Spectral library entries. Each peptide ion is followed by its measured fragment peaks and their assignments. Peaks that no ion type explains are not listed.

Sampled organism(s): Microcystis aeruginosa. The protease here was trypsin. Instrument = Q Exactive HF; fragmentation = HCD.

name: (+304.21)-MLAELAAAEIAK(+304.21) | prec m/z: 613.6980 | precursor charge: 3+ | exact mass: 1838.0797
102.055/19% = immonium E
272.123/6% = internal-AAE
305.209/26% = whole tag
314.170/7% = internal-LAE
436.249/25% = b1
451.315/58% = y1
522.351/62% = y2
549.333/24% = b2
620.371/25% = b3
635.435/20% = y3
721.419/5% = a4
749.412/100% = b4
764.479/10% = y4
835.506/6% = y5
862.496/34% = b5
933.530/25% = b6
1004.570/12% = b7
1075.607/5% = b8
1204.641/4% = b9
//
Confidence: secure